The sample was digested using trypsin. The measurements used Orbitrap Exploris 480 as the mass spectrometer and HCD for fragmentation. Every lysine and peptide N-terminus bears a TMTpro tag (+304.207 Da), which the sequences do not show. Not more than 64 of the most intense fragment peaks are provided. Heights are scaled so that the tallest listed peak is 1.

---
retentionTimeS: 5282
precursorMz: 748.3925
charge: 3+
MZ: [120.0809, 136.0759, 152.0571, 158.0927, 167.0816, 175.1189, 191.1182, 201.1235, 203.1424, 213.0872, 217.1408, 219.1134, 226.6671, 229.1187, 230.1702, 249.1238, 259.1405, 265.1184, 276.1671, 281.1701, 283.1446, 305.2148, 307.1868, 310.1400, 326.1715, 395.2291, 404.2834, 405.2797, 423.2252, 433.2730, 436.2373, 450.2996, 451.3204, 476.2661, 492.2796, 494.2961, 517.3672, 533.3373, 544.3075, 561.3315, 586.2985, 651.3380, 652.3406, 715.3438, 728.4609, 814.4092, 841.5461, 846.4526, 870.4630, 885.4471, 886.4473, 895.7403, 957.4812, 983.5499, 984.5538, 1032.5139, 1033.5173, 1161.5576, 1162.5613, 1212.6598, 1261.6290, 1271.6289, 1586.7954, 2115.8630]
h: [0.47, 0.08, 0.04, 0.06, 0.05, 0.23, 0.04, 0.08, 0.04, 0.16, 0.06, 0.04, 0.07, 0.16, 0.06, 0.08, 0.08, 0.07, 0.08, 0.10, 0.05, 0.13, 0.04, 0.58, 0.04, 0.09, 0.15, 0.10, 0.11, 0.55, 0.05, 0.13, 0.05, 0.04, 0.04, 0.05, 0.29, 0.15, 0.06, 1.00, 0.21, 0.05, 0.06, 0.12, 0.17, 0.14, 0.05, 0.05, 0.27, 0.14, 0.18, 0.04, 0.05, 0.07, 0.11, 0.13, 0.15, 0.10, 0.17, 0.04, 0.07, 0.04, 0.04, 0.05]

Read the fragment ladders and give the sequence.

The 3+ precursor ion, m/z 748.3925, has neutral mass 2242.156 Da.

y-ion ladder, read starting at the C-terminus, from H2O plus a proton (19.018):
y1 175.1189: +156.1011 = R
y2 276.1671: +101.0482 = T
y4 586.2985: +310.1314 = a gap that fits F + Y (order open)
y5 715.3438: +129.0453 = E
y6 814.4092: +99.0654 = V
y7 885.4471: +71.0379 = A
y8 1032.5139: +147.0668 = F
y9 1161.5576: +129.0437 = E
Difference between MH+ and the last y ion: 1081.61 = a gap (residues unknown)

b ladder (N-terminus first), start = proton (1.007):
b1 433.2730: +432.2657 = Q with the terminal +304.21
b2 561.3315: +128.0585 = Q
b? 870.4630: +309.1315 = a gap (residues unknown)
b? 983.5499: +113.0869 = L/I

The complement of y 1161.5576 lies 99.06 from b 983.5499: V

Result: QQ[gap 309.1315]LVEFAVE[gap 310.1314]TR, incomplete where a mass is shown. Mass does not tell L from I, so L stands for either.

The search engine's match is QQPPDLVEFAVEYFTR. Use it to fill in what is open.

309.1315 Da is PPD, whose residues add up to 309.132.
310.1314 Da is YF, whose residues add up to 310.132.
Whole peptide: calculated 2242.159 Da, measured 2242.156.

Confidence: 0.99
Fragment matches: {"Imm-F": 120.0809, "Imm-Y": 136.0759, "y1-NH3": 158.0927, "y1": 175.1189, "int. FA-CO": 191.1182, "int. DL-CO": 201.1235, "int. PD": 213.0872, "int. FA": 219.1134, "int. DL": 229.1187, "int. FT": 249.1238, "y2-NH3": 259.1405, "y2": 276.1671, "whole tag": 305.2148, "int. PPD": 310.1400, "int. PDL": 326.1715, "a1": 405.2797, "int. PPDL": 423.2252, "b1": 433.2730, "a2": 533.3373, "b2-NH3": 544.3075, "b2": 561.3315, "y4": 586.2985, "int. PPDLVE": 651.3380, "y5": 715.3438, "y6": 814.4092, "b5": 870.4630, "y7": 885.4471, "b6": 983.5499, "y8": 1032.5139, "y8 M+1": 1033.5173, "y9": 1161.5576}